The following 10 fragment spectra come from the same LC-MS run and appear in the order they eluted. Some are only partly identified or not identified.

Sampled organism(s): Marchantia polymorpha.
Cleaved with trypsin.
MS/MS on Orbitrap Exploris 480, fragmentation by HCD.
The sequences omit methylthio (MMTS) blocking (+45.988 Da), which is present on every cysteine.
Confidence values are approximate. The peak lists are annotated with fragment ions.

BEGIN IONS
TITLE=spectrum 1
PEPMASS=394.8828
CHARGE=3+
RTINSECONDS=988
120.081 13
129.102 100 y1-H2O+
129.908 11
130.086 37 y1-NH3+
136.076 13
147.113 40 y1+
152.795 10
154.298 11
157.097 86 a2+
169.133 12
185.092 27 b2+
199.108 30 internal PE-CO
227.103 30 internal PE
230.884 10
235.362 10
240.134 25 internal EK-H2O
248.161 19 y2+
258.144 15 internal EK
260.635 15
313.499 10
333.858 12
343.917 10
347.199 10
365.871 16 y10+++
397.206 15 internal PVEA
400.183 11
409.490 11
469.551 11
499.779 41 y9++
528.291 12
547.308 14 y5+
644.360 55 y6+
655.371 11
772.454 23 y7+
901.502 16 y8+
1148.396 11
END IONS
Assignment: SPPEKPVEATK
ID confidence: 99%
Not ruled out: none found
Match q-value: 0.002
Measured neutral mass: 1181.627 Da
Order not shown by the fragments: V7-A9

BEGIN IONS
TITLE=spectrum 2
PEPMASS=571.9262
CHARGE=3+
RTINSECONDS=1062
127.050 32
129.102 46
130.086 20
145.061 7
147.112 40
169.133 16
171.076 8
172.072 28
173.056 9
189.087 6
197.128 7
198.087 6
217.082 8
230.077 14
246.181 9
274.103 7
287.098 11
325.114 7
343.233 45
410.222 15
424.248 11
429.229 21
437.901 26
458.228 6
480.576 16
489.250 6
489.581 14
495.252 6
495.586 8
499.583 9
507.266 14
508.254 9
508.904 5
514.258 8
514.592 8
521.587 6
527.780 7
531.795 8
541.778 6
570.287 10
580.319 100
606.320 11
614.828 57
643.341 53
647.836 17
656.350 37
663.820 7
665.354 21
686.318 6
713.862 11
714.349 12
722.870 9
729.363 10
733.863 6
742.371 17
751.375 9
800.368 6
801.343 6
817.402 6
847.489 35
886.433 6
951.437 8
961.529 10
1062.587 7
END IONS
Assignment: no peptide assigned
Measured neutral mass: 1712.757 Da

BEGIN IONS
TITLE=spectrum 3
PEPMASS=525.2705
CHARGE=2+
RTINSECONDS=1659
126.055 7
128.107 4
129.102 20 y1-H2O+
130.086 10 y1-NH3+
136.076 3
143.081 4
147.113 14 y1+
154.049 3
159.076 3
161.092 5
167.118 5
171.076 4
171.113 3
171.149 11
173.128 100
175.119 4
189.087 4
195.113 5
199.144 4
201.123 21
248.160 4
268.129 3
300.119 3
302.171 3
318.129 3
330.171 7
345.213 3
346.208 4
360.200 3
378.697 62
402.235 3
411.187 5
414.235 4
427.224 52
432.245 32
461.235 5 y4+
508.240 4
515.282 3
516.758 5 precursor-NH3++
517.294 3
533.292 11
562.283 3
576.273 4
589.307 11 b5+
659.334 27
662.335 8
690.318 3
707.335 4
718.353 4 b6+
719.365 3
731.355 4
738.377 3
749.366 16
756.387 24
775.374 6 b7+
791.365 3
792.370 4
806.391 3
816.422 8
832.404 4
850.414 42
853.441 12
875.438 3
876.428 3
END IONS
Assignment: RFLGDEGQK
ID confidence: 80%
Not ruled out: none found
Measured neutral mass: 1048.526 Da

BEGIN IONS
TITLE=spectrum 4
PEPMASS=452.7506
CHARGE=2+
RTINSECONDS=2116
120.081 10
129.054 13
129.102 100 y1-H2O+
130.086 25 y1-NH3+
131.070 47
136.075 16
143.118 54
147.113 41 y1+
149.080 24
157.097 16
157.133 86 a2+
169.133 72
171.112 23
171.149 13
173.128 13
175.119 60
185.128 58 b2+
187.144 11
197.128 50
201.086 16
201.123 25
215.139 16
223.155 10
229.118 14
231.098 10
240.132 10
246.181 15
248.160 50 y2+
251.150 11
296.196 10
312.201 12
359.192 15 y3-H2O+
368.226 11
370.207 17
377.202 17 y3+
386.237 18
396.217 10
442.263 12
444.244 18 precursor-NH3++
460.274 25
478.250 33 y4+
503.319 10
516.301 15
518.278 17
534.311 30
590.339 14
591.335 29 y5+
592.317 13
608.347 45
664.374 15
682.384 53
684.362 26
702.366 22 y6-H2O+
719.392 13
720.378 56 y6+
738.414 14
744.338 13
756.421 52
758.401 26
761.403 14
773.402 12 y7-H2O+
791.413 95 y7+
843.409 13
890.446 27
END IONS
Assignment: IAELTETK
ID confidence: 99%
Not ruled out: none found
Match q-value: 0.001
Organism: Marchantia polymorpha
Measured neutral mass: 903.487 Da
Order not shown by the fragments: none

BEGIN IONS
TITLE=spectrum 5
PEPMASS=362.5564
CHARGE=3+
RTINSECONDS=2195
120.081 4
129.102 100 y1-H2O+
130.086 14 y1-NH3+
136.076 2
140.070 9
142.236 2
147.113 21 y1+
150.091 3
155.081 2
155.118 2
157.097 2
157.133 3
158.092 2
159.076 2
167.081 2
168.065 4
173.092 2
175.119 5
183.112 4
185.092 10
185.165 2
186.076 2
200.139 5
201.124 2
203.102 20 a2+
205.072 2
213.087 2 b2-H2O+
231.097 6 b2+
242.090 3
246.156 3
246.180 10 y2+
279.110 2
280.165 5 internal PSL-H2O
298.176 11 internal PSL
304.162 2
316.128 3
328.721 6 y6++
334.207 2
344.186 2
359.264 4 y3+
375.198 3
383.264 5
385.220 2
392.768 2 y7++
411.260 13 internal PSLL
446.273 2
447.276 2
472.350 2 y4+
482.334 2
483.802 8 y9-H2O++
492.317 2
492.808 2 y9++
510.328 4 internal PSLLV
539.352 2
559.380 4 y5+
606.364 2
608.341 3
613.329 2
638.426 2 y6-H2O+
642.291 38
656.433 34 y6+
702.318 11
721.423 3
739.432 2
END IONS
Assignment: TEAKPSLLVK
ID confidence: 99%
Not ruled out: none found
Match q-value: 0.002
Measured neutral mass: 1084.647 Da
Order not shown by the fragments: none

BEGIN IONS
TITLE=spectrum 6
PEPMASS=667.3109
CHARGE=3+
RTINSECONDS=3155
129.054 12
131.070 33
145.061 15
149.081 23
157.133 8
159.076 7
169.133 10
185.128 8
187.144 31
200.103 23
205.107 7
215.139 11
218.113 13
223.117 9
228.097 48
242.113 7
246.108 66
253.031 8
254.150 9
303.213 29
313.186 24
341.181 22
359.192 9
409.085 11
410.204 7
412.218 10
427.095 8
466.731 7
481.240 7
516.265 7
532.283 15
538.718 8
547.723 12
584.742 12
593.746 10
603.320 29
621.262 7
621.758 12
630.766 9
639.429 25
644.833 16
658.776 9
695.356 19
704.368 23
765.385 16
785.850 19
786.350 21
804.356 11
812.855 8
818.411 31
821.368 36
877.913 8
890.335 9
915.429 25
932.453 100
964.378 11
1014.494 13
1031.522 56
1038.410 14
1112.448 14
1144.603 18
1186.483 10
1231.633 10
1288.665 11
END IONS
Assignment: unidentified
Measured neutral mass: 1998.911 Da

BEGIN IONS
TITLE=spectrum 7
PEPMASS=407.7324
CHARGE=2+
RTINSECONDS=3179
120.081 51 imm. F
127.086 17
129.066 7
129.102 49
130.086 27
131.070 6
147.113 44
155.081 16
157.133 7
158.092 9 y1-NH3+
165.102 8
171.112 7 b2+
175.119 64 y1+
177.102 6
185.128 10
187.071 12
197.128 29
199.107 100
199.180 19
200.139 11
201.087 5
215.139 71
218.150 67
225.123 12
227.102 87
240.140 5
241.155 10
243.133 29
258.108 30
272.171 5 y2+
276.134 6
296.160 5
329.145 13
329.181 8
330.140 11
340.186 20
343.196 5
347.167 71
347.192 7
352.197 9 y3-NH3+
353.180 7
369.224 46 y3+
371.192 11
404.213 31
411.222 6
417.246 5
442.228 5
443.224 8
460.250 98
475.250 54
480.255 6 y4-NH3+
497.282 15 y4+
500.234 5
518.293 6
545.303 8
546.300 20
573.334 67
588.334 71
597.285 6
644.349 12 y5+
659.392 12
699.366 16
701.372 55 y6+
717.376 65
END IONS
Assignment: LGFQPPR
ID confidence: 95%
Not ruled out: none found
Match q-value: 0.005
Measured neutral mass: 813.450 Da
Order not shown by the fragments: none

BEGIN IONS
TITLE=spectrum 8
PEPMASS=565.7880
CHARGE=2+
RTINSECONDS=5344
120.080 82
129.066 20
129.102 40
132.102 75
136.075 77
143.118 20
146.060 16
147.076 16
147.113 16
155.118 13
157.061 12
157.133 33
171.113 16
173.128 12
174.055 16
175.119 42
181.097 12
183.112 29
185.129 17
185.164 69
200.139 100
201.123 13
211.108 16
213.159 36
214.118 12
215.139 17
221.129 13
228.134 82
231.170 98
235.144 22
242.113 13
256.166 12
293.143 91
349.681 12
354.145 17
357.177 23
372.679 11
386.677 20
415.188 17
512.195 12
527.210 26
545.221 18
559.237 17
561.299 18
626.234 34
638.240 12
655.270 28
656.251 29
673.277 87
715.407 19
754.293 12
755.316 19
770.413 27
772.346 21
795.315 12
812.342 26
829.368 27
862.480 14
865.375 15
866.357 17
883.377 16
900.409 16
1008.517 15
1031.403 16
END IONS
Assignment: not identified
Measured neutral mass: 1129.561 Da

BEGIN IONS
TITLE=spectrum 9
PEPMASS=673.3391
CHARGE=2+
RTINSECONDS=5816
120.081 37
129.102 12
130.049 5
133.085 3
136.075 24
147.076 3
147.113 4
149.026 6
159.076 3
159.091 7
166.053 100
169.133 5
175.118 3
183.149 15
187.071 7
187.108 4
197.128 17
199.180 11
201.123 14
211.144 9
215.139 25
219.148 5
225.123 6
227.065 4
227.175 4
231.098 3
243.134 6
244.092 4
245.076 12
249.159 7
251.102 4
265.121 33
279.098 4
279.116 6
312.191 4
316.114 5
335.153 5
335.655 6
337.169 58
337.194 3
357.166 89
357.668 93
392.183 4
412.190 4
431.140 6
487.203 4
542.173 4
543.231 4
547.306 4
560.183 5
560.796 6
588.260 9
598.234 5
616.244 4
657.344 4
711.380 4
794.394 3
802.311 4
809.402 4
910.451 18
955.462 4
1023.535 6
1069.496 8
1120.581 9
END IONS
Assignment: no reliable match
Measured neutral mass: 1344.664 Da

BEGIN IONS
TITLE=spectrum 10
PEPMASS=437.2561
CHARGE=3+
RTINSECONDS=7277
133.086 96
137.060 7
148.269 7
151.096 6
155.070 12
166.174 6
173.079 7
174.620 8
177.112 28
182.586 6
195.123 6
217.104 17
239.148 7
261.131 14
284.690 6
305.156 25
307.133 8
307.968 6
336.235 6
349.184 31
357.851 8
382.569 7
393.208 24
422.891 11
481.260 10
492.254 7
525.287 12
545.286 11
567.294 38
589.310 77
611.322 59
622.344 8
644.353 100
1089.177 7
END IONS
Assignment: unidentified
Measured neutral mass: 1308.746 Da